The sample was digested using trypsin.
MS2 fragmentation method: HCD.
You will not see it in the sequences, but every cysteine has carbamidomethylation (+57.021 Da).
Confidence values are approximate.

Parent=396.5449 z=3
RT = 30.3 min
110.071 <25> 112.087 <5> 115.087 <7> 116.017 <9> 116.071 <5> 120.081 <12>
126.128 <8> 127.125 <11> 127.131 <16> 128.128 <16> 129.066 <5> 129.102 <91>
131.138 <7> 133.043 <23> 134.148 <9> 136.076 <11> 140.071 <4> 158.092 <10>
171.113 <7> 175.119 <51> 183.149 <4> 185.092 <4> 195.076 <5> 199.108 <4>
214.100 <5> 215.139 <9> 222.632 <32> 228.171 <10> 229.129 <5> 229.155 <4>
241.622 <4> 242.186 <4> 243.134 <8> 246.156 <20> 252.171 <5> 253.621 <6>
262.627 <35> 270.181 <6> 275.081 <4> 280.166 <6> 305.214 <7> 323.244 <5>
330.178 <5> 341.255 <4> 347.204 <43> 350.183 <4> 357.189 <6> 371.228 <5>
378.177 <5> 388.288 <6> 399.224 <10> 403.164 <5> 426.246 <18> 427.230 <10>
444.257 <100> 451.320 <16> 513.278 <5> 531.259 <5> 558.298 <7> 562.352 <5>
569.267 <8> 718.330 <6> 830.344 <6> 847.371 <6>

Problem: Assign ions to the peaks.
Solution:
444.26 → y4
175.12 → y1
347.20 → y3
222.63 → y4^2
133.04 → imm(C(cam))
246.16 → y2
426.25 → y4-H2O
228.17 → b2
158.09 → y1-NH3
427.23 → y4-NH3
215.14 → LE-CO internal
243.13 → LE internal
558.30 → y5
171.11 → PT-CO internal
847.37 → y7
830.34 → y7-NH3
718.33 → y6
112.09 → imm(R-NH3)
229.13 → y2-NH3
403.16 → LEC internal
531.26 → KLEC internal
323.24 → b3-H2O
371.23 → KLE internal
330.18 → y3-NH3
341.26 → b3
242.19 → KL internal
275.08 → CN internal
199.11 → PT internal

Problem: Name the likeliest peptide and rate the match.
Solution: VKLECNPTAR
Certainty: 99%

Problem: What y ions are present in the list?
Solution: y1, y2, y3, y4, y5, y6 and y7.

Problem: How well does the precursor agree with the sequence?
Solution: Calculated m/z: 396.5449; error: 0.0 ppm.